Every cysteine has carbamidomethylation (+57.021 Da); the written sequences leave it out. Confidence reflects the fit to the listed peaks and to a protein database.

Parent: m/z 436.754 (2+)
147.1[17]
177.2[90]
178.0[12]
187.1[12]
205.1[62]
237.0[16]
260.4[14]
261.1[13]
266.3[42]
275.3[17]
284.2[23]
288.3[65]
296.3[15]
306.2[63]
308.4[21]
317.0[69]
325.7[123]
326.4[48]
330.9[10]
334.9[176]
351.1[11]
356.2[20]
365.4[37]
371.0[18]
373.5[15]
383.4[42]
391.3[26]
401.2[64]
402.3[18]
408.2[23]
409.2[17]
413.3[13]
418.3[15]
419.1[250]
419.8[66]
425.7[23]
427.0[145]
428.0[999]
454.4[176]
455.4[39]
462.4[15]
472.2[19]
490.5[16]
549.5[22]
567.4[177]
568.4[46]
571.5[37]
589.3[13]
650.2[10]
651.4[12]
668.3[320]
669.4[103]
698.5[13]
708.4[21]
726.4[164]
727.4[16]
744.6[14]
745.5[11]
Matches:
  GFTLAVHK [almost certain]
Modifications: none
Calculated mass: 871.4916 Da
Explained intensity: 80%
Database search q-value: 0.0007
Precursor neutral mass: 871.493 Da
Peak annotations: 284.2 y2; 383.4 y3; 454.4 y4; 567.4 y5; 668.3 y6; 334.9 y6++; 205.1 b2; 306.2 b3; 419.1 b4; 726.4 b7; 266.3 y2-H2O; 365.4 y3-H2O; 325.7 y6-H2O++; 288.3 b3-H2O; 401.2 b4-H2O; 571.5 b6-H2O; 708.4 b7-H2O; 177.2 a2; 391.3 a4; 428.0 p-H2O++; 402.3 b4-H2O isotope; 455.4 y4 isotope; 568.4 y5 isotope; 669.4 y6 isotope; 727.4 b7 isotope

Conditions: Species sampled: Serendipita vermifera MAFF 305830. Experimental condition: method: 2D LC-MS/MS, LTQ Orbitrap. The peptides result from digestion with trypsin. Fragment m/z values are accurate only to about 0.5.